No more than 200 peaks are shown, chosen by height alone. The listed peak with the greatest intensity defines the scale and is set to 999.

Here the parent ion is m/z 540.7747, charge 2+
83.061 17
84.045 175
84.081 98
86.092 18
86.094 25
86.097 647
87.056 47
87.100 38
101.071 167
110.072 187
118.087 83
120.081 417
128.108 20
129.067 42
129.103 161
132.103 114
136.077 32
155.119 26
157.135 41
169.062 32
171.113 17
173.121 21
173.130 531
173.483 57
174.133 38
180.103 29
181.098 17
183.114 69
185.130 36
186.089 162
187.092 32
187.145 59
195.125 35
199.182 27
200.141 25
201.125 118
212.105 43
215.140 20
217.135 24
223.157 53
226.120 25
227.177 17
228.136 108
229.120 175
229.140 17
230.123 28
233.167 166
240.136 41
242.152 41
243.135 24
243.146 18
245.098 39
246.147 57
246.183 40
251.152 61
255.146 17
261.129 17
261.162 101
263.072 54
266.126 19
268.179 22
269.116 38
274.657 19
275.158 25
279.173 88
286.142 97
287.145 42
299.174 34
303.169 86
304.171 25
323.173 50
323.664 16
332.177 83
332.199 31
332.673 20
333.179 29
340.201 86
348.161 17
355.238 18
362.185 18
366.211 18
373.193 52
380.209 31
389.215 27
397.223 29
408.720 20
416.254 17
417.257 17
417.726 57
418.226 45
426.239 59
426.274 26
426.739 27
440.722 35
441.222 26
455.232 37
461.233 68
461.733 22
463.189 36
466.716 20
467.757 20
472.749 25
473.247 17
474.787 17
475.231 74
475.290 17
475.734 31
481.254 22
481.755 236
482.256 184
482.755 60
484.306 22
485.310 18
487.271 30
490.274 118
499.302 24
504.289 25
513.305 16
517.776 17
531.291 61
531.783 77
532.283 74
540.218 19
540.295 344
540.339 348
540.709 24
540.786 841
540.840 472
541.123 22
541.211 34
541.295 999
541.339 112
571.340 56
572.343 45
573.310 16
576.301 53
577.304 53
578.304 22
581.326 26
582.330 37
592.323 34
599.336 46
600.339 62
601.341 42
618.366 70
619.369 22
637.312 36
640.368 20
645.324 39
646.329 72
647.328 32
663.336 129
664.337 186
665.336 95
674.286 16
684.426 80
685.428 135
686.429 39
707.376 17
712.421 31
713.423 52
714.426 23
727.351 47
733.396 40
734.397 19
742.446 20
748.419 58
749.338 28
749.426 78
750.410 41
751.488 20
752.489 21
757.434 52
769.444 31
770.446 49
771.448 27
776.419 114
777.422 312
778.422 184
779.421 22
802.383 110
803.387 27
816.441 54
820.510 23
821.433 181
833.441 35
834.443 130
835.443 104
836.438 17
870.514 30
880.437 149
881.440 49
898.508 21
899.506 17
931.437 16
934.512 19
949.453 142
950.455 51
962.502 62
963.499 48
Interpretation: SLM(+15.99)DPNKFL
Estimated confidence: 0.99
Alternatives: none found
Theoretical neutral mass: 1079.5321 Da
Precursor error: +2.5 ppm
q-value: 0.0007
Source protein: E3 ubiquitin-protein ligase UBR1 (UBR1, Q8IWV7)
Location: 700-708
Organism: Homo sapiens
Neutral mass: 1079.535 Da
Order taken from the database: S1-L2
Annotated peaks:
mz,ion
84.08,immonium K-NH3
86.10,immonium L/I
87.06,immonium N
87.10,immonium L/I isotope
120.08,immonium F
132.10,y1
173.13,a2
174.13,a2 isotope
183.11,b2-H2O
201.13,b2
261.16,y4^2
279.17,y2
340.20,internal PNK
348.16,b3
408.72,y7-CH4SO^2
440.72,y7^2
441.22,y7^2 isotope
455.23,internal DPNK
463.19,b4
466.72,b8-NH3^2
475.23,b8^2
475.73,b8^2 isotope
487.27,internal PNKF
504.29,y4-NH3
618.37,y5
619.37,y5 isotope
674.29,b6
733.40,y6
734.40,y6 isotope
802.38,b7
803.39,b7 isotope
880.44,y7
881.44,y7 isotope
931.44,b8-H2O
949.45,b8
950.46,b8 isotope

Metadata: The sample derives from Homo sapiens. Recorded for this sample: run type: fraction series; strain: SK-N-MC expressing HLA-A*02:01; material: cells; health: Ewing sarcoma; treatment: interferon gamma; dose: 100 IU/mL; time: 24 h; extract: HLA class I peptides (bb7.2 immunoprecipitation); fraction: 5. The spectra come from peptides that were not subjected to protease digestion. Run on Orbitrap Fusion, fragmented with HCD.